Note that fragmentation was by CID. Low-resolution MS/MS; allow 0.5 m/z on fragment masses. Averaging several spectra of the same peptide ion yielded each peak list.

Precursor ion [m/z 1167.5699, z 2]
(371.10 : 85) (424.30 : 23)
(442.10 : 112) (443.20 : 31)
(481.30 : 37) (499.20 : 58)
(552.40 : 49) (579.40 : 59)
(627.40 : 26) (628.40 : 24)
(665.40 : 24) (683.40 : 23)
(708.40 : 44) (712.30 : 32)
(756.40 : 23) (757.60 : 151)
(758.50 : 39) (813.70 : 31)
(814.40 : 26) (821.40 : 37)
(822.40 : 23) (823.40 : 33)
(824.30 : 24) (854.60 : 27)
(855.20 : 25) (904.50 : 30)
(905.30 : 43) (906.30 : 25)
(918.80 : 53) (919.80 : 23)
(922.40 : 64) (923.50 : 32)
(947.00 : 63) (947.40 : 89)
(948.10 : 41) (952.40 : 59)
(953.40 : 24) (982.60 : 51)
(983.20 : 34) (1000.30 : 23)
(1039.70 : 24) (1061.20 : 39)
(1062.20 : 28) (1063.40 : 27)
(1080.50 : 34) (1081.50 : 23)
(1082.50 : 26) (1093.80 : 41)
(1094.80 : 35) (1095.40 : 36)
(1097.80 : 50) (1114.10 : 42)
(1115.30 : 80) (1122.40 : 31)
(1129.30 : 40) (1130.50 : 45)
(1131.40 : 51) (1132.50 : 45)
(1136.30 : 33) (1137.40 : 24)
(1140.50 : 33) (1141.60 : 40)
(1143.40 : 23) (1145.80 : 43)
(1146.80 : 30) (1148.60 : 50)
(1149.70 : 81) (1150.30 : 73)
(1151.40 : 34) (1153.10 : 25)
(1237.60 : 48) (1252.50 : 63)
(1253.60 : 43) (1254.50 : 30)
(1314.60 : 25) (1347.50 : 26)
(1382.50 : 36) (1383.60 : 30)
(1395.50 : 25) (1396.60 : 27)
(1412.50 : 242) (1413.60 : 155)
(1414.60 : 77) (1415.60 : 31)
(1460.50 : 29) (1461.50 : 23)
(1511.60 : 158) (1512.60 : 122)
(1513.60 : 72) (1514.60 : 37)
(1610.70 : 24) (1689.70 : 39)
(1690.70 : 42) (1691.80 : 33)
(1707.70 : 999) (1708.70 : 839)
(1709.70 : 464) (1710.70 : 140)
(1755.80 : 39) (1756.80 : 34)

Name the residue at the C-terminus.
Lysine, symbol K.

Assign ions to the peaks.
b3 371.10
b4 442.10
b4+i 443.20
b5 499.20
y6 708.40
b14²⁺ 757.60
y7 821.40
y7+i 822.40
b8 823.40
b9-NH3 905.30
b9-NH3+i 906.30
b9 922.40
b9+i 923.50
y17²⁺ 947.40
y8 952.40
y8+i 953.40
y9 1080.50
y9+i 1081.50
b10 1082.50
y11 1252.50
y11+i 1253.60
b13 1382.50
b13+i 1383.60
y12 1412.50
y12+i 1413.60
y13 1511.60
y13+i 1512.60
y14 1610.70
y15-H2O 1689.70
y15 1707.70
y15+i 1708.70
b16 1755.80
b16+i 1756.80

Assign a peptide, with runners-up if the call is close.
C[+39.9949]NLAGKPVVC[+57.0215]ATQMLESMITK
Assignment confidence: 0.99

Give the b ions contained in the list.
b3, b4, b5, b8, b9, b10, b13, b14 and b16.

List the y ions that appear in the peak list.
y6, y7, y8, y9, y11, y12, y13, y14, y15 and y17.

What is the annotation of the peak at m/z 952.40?
m/z: 952.40 | Ion: y8 | Description: the last 8 residues (MLESMITK), charge 1+